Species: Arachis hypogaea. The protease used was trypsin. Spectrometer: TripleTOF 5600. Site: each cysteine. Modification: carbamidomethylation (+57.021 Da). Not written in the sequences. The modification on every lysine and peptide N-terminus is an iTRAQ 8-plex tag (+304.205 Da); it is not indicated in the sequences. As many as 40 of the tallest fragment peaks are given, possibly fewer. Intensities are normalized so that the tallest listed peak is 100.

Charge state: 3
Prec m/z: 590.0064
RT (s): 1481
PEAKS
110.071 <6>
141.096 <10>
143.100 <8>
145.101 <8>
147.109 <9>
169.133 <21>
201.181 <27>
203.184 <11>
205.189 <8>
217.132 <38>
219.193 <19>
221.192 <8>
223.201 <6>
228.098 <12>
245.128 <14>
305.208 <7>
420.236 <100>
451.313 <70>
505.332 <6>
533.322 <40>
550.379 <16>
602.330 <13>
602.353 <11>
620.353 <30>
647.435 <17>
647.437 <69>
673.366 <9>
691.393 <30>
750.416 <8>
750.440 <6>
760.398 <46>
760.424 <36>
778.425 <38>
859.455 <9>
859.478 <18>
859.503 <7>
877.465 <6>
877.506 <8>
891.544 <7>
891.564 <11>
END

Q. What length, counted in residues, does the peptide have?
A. The peptide has 11 residues.

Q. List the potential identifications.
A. DISASVPFPVK
Match confidence: 99%

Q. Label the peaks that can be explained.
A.
* 451.313 = y1 +K
* 550.379 = y2 +V
* 647.437 = y3 +P
* 891.564 = y5 +PF
* 420.236 = b1 +D
* 533.322 = b2 +I
* 620.353 = b3 +S
* 691.393 = b4 +A
* 778.425 = b5 +S
* 877.506 = b6 +V
* 602.353 = b3-H2O
* 760.424 = b5-H2O
* 859.478 = b6-H2O
* 505.332 = a2
* 217.132 = int. PF-CO
* 245.128 = int. PF

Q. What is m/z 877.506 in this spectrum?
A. Peak at m/z 877.506, assigned b6: the first 6 residues (DISASV), charge 1+.

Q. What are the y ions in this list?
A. y1, y2, y3 and y5.